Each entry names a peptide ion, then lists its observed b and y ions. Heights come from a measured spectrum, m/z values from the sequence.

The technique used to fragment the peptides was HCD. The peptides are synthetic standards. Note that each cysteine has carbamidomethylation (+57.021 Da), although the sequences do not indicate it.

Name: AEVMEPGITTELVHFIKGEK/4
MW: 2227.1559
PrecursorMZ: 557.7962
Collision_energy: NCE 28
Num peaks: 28
147.113 4 y1
201.087 43 b2
300.155 16 b3
333.177 3 y3
429.745 4 y7++
431.196 6 b4
434.247 4 y11+++
461.272 2 y4
467.929 13 y12+++
479.279 5 y8++
505.624 2 y13+++
535.821 10 y9++
556.982 67 y15+++
560.238 13 b5
600.343 21 y10++
650.867 32 y11++
701.390 100 y12++
714.313 25 b7
721.424 5 y6
757.932 10 y13++
786.443 12 y14++
827.397 6 b8
834.970 67 y15++
858.483 5 y7
899.491 12 y16++
957.552 3 y8
965.011 4 y17++
1070.636 2 y9

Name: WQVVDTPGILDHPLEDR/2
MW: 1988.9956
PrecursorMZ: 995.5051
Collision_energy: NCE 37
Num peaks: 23
175.119 18 y1
290.146 12 y2
315.145 82 b2
414.214 23 b3
419.188 4 y3
497.751 1 y8++
513.282 2 b4
532.273 4 y4
582.804 1 y10++
628.309 1 b5
629.325 34 y5
631.330 6 y11++
681.854 1 y12++
766.384 100 y6
881.411 7 y7
994.495 8 y8
1107.579 2 y9
1164.601 5 y10
1261.654 27 y11
1362.701 10 y12
1477.728 7 y13
1576.797 5 y14
1675.865 3 y15

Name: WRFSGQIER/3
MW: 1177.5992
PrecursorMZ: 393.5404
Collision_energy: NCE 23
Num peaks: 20
175.119 13 y1
209.126 10 y3++
273.156 4 y4++
289.148 3 b4++
301.666 2 y5++
304.162 54 y2
317.658 10 b5++
343.188 8 b2
381.688 15 b6++
417.246 100 y3
418.717 1 y7++
438.230 1 b7++
490.256 6 b3
496.767 38 y8++
545.304 13 y4
577.288 12 b4
602.326 10 y5
634.310 30 b5
689.358 2 y6
762.368 37 b6

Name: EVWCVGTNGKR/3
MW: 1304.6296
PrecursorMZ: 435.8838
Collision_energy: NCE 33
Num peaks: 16
175.119 31 y1
229.118 6 b2
237.643 5 y4++
288.167 7 y5++
303.214 3 y2
316.677 31 y6++
360.235 16 y3
366.212 23 y7++
446.227 34 y8++
474.278 23 y4
539.267 7 y9++
575.326 17 y5
588.801 1 y10++
632.347 100 y6
731.416 42 y7
891.447 15 y8

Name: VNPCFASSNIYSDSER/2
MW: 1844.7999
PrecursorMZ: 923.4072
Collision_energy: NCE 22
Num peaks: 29
175.119 1 y1
214.119 2 b2
311.171 1 b3
391.194 1 y3
471.202 1 b4
506.221 1 y4
593.253 2 y5
618.270 2 b5
689.308 3 b6
756.316 4 y6
768.325 1 y13++
776.340 1 b7
816.852 100 y14++
863.372 1 b8
869.400 1 y7
873.873 4 y15++
977.415 1 b9
983.443 2 y8
1070.475 3 y9
1090.499 2 b10
1157.507 6 y10
1228.544 5 y11
1253.562 1 b11
1340.594 1 b12
1375.612 3 y12
1455.621 1 b13
1535.643 1 y13
1542.653 1 b14
1632.696 3 y14

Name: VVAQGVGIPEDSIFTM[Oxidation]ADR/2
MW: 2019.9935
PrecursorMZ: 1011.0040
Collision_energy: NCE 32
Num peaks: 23
175.119 14 y1
199.144 22 b2
270.181 11 b3
290.146 2 y2
361.183 3 y3
455.261 23 b5
508.218 2 y4
554.330 7 b6
609.266 5 y5
611.351 12 b7
649.290 5 y11++
724.435 6 b8
756.334 8 y6
869.419 2 y7
956.451 12 y8
1071.478 5 y9
1200.520 2 y10
1297.573 100 y11
1410.657 5 y12
1467.678 23 y13
1566.747 3 y14
1623.768 6 y15
1822.864 1 y17

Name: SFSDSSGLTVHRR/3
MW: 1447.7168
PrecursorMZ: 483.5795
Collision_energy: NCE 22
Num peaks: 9
235.108 10 b2
322.140 1 b3
419.754 1 y7++
463.270 1 y8++
506.786 6 y9++
564.299 9 y10++
607.815 100 y11++
637.810 1 b12++
681.350 2 y12++

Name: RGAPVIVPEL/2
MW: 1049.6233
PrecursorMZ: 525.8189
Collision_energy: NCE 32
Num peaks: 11
132.102 4 y1
261.145 5 y2
285.167 1 b3
297.690 1 b6++
347.224 2 b7++
358.197 78 y3
457.266 3 y4
481.288 11 b5
594.372 42 b6
693.441 100 b7
919.536 6 b9

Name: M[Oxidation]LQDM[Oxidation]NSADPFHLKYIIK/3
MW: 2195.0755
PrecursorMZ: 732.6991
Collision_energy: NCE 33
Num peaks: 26
147.113 89 y1
260.197 72 y2
261.127 45 b2
373.281 15 y3
389.185 36 b3
457.795 32 y7++
504.212 12 b4
531.329 6 y8++
536.344 25 y4
579.855 100 y9++
637.369 7 y10++
664.439 26 y5
672.887 7 y11++
716.403 13 y12++
773.425 12 y13++
777.523 29 y6
846.943 14 y14++
904.456 15 y15++
914.582 24 y7
968.485 6 y16++
1038.387 5 b9
1061.651 5 y8
1158.703 44 y9
1273.730 8 y10
1344.767 8 y11
1431.799 5 y12

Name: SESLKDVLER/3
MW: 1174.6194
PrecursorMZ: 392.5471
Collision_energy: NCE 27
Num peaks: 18
175.119 21 y1
209.126 4 y3++
217.082 40 b2
258.661 1 y4++
304.114 5 b3
304.162 32 y2
330.664 1 b6++
380.222 48 y6++
417.246 51 y3
436.764 12 y7++
480.280 100 y8++
516.314 31 y4
544.801 15 y9++
545.293 9 b5
631.341 80 y5
660.320 12 b6
759.436 47 y6
872.520 2 y7

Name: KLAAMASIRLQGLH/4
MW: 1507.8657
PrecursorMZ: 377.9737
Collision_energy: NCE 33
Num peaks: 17
156.077 100 y1
242.186 2 b2
269.161 5 y2
313.223 5 b3
326.182 3 y3
337.189 2 b7++
362.217 3 y6++
384.261 22 b4
395.238 1 b11+++
418.759 5 y7++
462.275 16 y8++
497.793 11 y9++
515.301 6 b5
563.313 1 y10++
586.338 1 b6
673.370 2 b7
723.426 1 y6

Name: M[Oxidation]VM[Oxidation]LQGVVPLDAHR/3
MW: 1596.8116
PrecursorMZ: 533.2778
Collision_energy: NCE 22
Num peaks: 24
175.119 3 y1
192.111 1 y3++
247.111 4 b2
312.178 1 y2
354.693 99 y6++
383.215 3 y3
394.146 3 b3
404.227 16 y7++
482.272 3 y9++
498.242 9 y4
507.231 2 b4
546.301 3 y10++
602.844 5 y11++
611.326 5 y5
635.289 6 b5
676.361 14 y12++
692.311 20 b6
708.379 100 y6
712.357 1 b13++
725.895 1 y13++
791.379 48 b7
807.447 8 y7
890.447 17 b8
963.537 2 y9

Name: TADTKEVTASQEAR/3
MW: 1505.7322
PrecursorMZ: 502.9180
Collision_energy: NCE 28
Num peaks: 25
173.092 46 b2
175.119 3 y1
246.156 6 y2
252.132 3 y4++
288.119 3 b3
295.648 6 y5++
331.167 4 y6++
373.190 2 b7++
375.199 11 y3
423.714 3 b8++
459.232 4 b9++
503.257 100 y4
559.794 4 y10++
590.289 31 y5
610.318 11 y11++
646.304 6 b6
661.326 20 y6
667.831 42 y12++
703.350 17 y13++
745.373 10 b7
762.374 12 y7
846.420 4 b8
861.442 3 y8
917.457 5 b9
990.485 5 y9